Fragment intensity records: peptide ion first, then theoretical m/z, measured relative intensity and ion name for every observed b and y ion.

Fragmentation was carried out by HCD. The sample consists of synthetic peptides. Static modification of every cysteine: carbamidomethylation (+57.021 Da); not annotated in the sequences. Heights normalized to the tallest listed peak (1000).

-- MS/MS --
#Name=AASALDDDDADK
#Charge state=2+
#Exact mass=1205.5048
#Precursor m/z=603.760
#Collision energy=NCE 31
No.|m/z|rel_int|annotation
1|143.081|380|b2
2|147.113|40|y1
3|230.114|280|b3
4|262.140|70|y2
5|301.151|170|b4
6|333.177|90|y3
7|414.235|60|b5
8|448.204|70|y4
9|453.688|220|y8^2
10|532.723|60|y10^2
11|563.231|100|y5
12|678.258|260|y6
13|793.285|1000|y7
14|906.369|850|y8
15|977.406|370|y9
16|1064.438|520|y10

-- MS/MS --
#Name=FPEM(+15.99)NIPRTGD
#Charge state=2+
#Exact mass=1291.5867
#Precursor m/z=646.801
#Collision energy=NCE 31
No.|m/z|rel_int|annotation
1|245.128|110|b2
2|292.114|20|y3
3|374.171|70|b3
4|448.215|50|y4
5|501.247|30|b8^2
6|521.206|20|b4
7|524.740|30|y9^2
8|545.268|830|y5
9|551.771|20|b9^2
10|573.266|1000|y10^2
11|580.282|30|b10^2
12|635.249|40|b5
13|658.352|90|y6
14|748.333|110|b6
15|772.395|190|y7
16|919.430|130|y8
17|1048.473|180|y9
18|1145.526|30|y10

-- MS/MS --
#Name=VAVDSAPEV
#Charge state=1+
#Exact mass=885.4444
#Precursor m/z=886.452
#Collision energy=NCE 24
No.|m/z|rel_int|annotation
1|171.113|10|b2
2|270.181|20|b3
3|344.182|1000|y3
4|385.208|50|b4
5|415.219|120|y4
6|472.240|50|b5
7|502.251|40|y5
8|543.277|860|b6
9|617.278|40|y6
10|640.330|20|b7
11|716.346|40|y7
12|769.373|70|b8

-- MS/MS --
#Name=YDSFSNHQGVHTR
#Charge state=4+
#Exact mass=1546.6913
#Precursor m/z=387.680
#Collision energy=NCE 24
No.|m/z|rel_int|annotation
1|175.119|110|y1
2|207.116|590|y3^2
3|276.167|130|y2
4|278.816|50|y7^3
5|279.098|130|b2
6|285.161|30|y5^2
7|345.841|140|y9^3
8|349.191|30|y6^2
9|394.864|380|y10^3
10|413.226|270|y3
11|417.720|290|y7^2
12|423.874|440|y11^3
13|462.217|290|y12^3
14|474.742|160|y8^2
15|518.258|1000|y9^2
16|569.315|220|y5
17|591.792|650|y10^2
18|635.308|50|y11^2
19|697.374|160|y6
20|834.433|30|y7